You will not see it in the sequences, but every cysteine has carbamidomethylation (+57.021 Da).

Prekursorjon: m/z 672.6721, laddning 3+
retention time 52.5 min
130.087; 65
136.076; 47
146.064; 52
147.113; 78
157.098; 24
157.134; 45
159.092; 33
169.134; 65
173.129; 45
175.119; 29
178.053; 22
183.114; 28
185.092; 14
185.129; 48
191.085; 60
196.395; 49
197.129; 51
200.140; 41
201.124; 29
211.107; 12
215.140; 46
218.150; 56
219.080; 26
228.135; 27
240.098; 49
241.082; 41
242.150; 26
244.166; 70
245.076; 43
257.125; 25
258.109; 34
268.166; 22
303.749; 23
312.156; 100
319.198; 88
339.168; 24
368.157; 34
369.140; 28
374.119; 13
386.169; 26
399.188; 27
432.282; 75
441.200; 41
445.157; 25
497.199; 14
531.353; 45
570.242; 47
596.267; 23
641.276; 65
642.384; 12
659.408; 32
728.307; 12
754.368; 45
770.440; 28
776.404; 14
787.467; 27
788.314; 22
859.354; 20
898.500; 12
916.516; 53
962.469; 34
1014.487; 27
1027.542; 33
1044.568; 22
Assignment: MSPVDEEALQEQQVLTAK
P(correct): 99%
Mass error: +3.1 ppm
Share of listed intensity explained: 50%
Backbone bonds with an ion: 12 of 17
Protein: Angiotensinogen (AGT, F6W4R2)
Protein's organism: Equus caballus
Measured neutral mass: 2014.994 Da
Stretches of unproven order: M1-S2, P3-E7
Ion assignments: 130.087 = y1-NH3; 147.113 = y1; 191.085 = a2; 200.140 = y2-H2O; 201.124 = y2-NH3; 218.150 = y2; 219.080 = b2; 312.156 = int. PVD; 319.198 = y3; 368.157 = int. QEQ-H2O; 374.119 = int. DEE; 386.169 = int. QEQ; 399.188 = int. SPVD; 432.282 = y4; 441.200 = int. PVDE; 445.157 = int. DEEA; 531.353 = y5; 570.242 = int. PVDEE; 641.276 = int. PVDEEA; 642.384 = y6-NH3; 659.408 = y6; 770.440 = y7-NH3; 787.467 = y7; 788.314 = b7; 859.354 = b8; 898.500 = y8-H2O; 916.516 = y8; 1027.542 = y9-NH3; 1044.568 = y9

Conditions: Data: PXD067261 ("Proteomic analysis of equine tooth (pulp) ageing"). The biological source of the sample is Equus caballus. The enzyme used for digestion was trypsin. Data were collected on Q Exactive HF.